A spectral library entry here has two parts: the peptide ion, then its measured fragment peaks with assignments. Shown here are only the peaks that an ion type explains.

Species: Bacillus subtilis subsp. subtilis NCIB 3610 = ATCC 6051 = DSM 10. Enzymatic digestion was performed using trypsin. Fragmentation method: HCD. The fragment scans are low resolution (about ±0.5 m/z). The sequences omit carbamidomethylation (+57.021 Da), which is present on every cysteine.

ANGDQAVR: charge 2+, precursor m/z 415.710
```text
    226.11,61 (b3-NH3)
    243.09,44 (b3)
    257.11,42 (y2-NH3)
    274.19,196 (y2)
    328.20,28 (y3-NH3)
    341.11,114 (b4-NH3)
    345.34,435 (y3)
    358.16,39 (b4)
    406.98,250 (precursor-H2O++)
    456.17,202 (y4-NH3)
    457.18,25 (y4-NH3 isotope)
    473.23,522 (y4)
    474.26,124 (y4 isotope)
    588.20,179 (y5)
    645.35,1000 (y6)
    742.29,148 (y7-NH3)
    759.32,88 (y7)
```
Est. probability: 99%

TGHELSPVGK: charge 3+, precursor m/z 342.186
```text
    200.77,546 (y4++)
    204.03,1000 (y2)
    213.10,108 (b4++)
    296.14,410 (b3)
    303.23,525 (y3)
    313.12,89 (b6++)
    400.19,541 (y4)
    401.20,80 (y4 isotope)
    407.06,120 (b4-H2O)
    425.10,308 (b4)
    487.24,128 (y5)
    538.16,111 (b5)
    625.19,125 (b6)
```
Est. probability: 99%

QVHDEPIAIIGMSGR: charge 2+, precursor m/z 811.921
```text
    210.02,157 (b2-H2O)
    347.16,158 (b3-H2O)
    348.23,245 (b3-NH3)
    365.17,193 (b3)
    462.10,166 (b4-H2O)
    463.14,368 (b4-NH3)
    480.24,154 (b4)
    507.15,211 (y5)
    591.15,161 (b5-H2O)
    592.13,268 (b5-NH3)
    609.18,184 (b5)
    620.14,223 (y6)
    698.56,686 (y13++)
    733.35,138 (y7)
    803.06,644 (precursor-H2O++)
    1014.49,1000 (y10)
    1015.69,299 (y10 isotope)
    1143.57,361 (y11)
    1144.51,146 (y11 isotope)
```
Est. probability: 99%